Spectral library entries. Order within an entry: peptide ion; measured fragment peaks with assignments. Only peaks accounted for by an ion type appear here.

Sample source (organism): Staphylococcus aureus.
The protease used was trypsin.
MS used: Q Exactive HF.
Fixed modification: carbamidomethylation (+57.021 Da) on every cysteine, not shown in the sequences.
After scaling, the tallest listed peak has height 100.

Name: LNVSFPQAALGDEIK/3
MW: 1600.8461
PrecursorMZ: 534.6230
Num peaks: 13
120.08 100 F immonium
129.10 52 y1-H2O
130.09 27 y1-NH3
147.11 43 y1
211.11 15 b2-NH3
228.13 44 b2
260.20 22 y2
302.10 18 int. GDE
371.23 14 y3-H2O
561.29 30 y5
674.37 22 y6
745.41 15 y7
816.45 21 y8
Confidence: 0.99

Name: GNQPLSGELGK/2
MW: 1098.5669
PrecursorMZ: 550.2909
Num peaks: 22
84.04 75 E-H2O immonium
84.08 56 K-NH3 immonium
86.10 93 L/I immonium
87.06 18 N immonium
101.07 100 Q immonium
102.06 46 E immonium
129.10 71 y1-H2O
130.09 36 y1-NH3
147.11 50 y1
155.05 32 b2-NH3
172.07 82 b2
204.13 51 y2
274.10 23 int. SGE
283.10 31 b3-NH3
300.13 16 b3
317.22 37 y3
455.75 15 y9-H2O^2
484.24 25 int. PLSGE
503.28 23 y5
590.31 46 y6
703.40 18 y7
800.45 49 y8
Confidence: 0.99

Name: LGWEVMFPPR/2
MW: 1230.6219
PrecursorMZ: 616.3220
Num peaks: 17
86.10 100 L/I immonium
102.06 10 E immonium
120.08 54 F immonium
143.12 7 a2
159.09 46 W immonium
171.11 6 b2
175.12 16 y1
201.12 10 int. EV-CO
229.12 6 int. EV
244.11 9 int. GW
316.13 6 int. WE
352.20 15 y3-NH3
369.22 19 y3
516.29 14 y4
647.33 17 y5
746.40 15 y6
875.45 12 y7
Confidence: 0.90